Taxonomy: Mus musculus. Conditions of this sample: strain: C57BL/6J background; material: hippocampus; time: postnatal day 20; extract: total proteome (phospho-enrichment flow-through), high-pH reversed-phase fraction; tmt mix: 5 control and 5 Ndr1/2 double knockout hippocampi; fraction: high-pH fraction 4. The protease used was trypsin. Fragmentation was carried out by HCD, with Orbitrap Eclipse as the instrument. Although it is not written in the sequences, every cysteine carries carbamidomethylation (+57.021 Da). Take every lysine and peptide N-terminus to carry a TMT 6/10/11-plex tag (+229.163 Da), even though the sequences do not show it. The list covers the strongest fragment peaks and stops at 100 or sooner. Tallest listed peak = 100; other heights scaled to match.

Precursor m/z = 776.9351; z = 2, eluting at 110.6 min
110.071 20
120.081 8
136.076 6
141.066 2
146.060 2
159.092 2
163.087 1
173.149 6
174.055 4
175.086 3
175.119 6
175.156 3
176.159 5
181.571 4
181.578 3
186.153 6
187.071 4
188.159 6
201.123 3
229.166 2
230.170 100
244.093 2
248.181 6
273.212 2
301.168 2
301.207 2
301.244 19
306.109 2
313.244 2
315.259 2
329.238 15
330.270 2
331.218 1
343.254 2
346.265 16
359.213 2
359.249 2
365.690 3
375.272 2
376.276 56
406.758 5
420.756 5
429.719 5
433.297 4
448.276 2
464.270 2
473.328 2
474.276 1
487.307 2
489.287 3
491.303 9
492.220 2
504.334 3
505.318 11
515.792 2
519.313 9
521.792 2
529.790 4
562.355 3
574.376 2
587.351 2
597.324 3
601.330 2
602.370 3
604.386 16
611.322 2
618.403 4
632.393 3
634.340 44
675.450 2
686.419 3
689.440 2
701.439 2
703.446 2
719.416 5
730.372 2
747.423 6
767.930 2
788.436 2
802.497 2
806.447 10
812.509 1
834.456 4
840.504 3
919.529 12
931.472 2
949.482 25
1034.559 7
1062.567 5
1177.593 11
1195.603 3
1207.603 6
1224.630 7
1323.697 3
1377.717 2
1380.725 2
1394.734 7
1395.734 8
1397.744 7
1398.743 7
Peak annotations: 159.092 = immonium W; 201.123 = internal LS; 230.170 = cleaved tag; 301.244 = a1+; 306.109 = internal W(kyn)D; 329.238 = b1+; 359.249 = y1-NH3+; 376.276 = y1+; 474.276 = y2-NH3+; 491.303 = y2+; 519.313 = b2+; 604.386 = y3+; 634.340 = b3+; 719.416 = y4+; 747.423 = b4+; 767.930 = precursor-H2O++; 788.436 = y5-H2O+; 806.447 = y5+; 834.456 = b5+; 919.529 = y6+; 931.472 = b6-H2O+; 949.482 = b6+; 1034.559 = y7+; 1062.567 = b7+; 1177.593 = b8+; 1207.603 = y8-NH3+; 1224.630 = y8+
Top candidate: VW(kyn)DLSDIDK
Probability correct: 0.90
Modifications: oxidation to kynurenine on W2
Chemical formula: C64[13C]8H115N13[15N]2O22
Mass error: +0.4 ppm
Explained intensity: 58%
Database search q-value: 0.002
Protein match: Epidermal growth factor receptor substrate 15-like 1 (Eps15l1, Q60902)
Protein positions: 167-175
Taxon: Mus musculus